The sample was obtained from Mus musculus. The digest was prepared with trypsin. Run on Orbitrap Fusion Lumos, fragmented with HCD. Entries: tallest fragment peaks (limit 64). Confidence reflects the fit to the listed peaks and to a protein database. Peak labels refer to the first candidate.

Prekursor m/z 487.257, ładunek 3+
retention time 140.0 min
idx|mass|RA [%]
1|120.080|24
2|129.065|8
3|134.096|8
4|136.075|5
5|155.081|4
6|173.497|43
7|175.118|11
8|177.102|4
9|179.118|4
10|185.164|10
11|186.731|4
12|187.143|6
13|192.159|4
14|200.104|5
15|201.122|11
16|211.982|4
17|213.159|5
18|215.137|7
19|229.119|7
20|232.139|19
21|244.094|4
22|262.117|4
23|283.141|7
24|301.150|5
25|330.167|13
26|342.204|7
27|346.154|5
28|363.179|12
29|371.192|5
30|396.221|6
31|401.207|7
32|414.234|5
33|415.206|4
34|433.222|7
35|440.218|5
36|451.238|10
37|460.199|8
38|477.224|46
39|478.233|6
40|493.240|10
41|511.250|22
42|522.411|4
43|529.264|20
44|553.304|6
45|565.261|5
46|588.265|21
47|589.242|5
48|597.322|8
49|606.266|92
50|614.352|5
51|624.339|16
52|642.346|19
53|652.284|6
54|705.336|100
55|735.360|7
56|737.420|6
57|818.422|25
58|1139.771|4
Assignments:
175.118,y1 +R
232.139,y2 +G
363.179,y3 +M
477.224,y4 +N
606.266,y5 +E
705.336,y6 +V
818.422,y7 +L
129.065,b2 +AG
200.104,b3 +A
301.150,b4 +T
414.234,b5 +L
529.264,b6 +D
642.346,b7 +I
346.154,y3-NH3
460.199,y4-NH3
588.265,y5-H2O
589.242,y5-NH3
401.207,y7-NH3^2
283.141,b4-H2O
396.221,b5-H2O
511.250,b6-H2O
624.339,b7-H2O
737.420,b8-H2O
614.352,a7
185.164,int LV-CO
187.143,int TL-CO
201.122,int LD-CO
213.159,int LV
215.137,int TL
229.119,int LD
244.094,int EN
330.167,int TLD
342.204,int LDI
Shortlist:
1. AGATLDILVENMGR	confident, 99%
Elemental formula: C61H106N18O21S
Monoisotopic mass: 1458.7501 Da
Intensity explained: 74%
Cleavages seen: 12 of 13
Observed mass: 1458.749 Da